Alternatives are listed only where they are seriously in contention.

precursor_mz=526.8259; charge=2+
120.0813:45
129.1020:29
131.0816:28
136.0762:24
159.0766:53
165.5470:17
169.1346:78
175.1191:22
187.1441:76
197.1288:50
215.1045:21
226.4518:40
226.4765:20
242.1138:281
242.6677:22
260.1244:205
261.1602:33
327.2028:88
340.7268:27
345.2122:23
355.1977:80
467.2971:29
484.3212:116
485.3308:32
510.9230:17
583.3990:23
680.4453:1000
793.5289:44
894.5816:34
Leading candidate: SATIPVPIVR (0.99)
Modifications: none; Chemical formula: C48H85N13O13; Theoretical neutral mass: 1051.6390 Da; Share of listed intensity explained: 81%; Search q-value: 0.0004; Residues the ladder does not order: S1-A2, P7-V9
Peak annotations:
a(2): 131.0816
b(2): 159.0766
internal PV-CO: 169.1346
y(1): 175.1191
internal PV: 197.1288
b(3)-H2O: 242.1138
b(3): 260.1244
y(6)++: 340.7268
b(4)-H2O: 355.1977
y(4)-NH3: 467.2971
y(4): 484.3212
y(5): 583.3990
y(6): 680.4453
y(7): 793.5289
y(8): 894.5816

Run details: Enzyme used for proteolysis: trypsin. MS2 spectra: HCD, acquired on orbitrap.